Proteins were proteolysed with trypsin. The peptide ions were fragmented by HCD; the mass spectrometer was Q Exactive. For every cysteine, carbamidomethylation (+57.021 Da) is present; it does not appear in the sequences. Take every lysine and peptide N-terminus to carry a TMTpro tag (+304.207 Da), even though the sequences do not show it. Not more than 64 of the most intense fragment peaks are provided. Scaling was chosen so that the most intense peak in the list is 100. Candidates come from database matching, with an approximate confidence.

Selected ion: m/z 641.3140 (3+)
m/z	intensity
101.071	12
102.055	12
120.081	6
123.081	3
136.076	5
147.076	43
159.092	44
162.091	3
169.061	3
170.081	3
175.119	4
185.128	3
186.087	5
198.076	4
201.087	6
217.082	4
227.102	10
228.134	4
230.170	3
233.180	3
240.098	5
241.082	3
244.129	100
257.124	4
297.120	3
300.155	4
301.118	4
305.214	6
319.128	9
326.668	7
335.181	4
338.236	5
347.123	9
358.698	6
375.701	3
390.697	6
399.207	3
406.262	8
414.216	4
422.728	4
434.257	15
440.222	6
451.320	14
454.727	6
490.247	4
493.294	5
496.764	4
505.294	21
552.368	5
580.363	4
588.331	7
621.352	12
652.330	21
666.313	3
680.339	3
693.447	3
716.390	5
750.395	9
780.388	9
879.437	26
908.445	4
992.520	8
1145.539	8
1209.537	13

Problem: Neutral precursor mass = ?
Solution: Neutral mass: 1920.920 Da; formula: (m/z − 1.00728) × 3.

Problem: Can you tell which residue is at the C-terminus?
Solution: Glutamine, symbol Q.

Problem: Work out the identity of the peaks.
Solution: 147.076 -> y1, 244.129 -> y2, 434.257 -> b1, 505.294 -> b2, 652.330 -> b3, 780.388 -> b4, 908.445 -> b5, 1209.537 -> b8, 227.102 -> y2-NH3, 588.331 -> b3-CH4SO, 716.390 -> b4-CH4SO, 1145.539 -> b8-CH4SO, 406.262 -> a1, 257.124 -> internal-QQ, 101.071 -> Q immonium, 102.055 -> E immonium, 159.092 -> W immonium, 305.214 -> whole tag

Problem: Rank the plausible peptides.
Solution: EAM[+15.9949]QQADDWLGIPQ (almost certain, 99%)

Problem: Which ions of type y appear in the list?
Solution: y1 and y2.